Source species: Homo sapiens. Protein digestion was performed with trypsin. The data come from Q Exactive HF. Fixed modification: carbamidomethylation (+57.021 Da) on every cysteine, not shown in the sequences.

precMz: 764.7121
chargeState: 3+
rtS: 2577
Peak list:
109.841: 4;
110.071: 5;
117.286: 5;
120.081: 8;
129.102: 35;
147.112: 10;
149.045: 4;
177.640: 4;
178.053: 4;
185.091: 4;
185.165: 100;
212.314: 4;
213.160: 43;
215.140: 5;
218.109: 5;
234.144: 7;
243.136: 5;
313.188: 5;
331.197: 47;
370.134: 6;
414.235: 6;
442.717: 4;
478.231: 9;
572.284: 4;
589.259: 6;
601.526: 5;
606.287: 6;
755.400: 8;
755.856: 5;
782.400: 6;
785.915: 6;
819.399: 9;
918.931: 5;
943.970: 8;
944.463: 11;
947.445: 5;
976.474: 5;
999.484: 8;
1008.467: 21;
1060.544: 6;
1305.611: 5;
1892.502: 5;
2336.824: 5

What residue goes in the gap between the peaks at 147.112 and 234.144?
Gap 87.032: serine (S), residue mass 87.032.

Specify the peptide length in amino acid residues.
A total of 20 residues.

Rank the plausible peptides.
VLEDNSALDKM(+15.99)LQNVQM(+15.99)PSK
How sure: 99%

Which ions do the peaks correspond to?
147.112 y1, 234.144 y2, 331.197 y3, 478.231 y4, 606.287 y5, 819.399 y7, 947.445 y8, 1060.544 y9, 782.400 y13++, 213.160 b2, 129.102 y1-H2O, 313.188 y3-H2O, 414.235 y4-CH4SO, 589.259 y5-NH3, 755.400 y7-CH4SO, 185.165 a2, 185.091 PS internal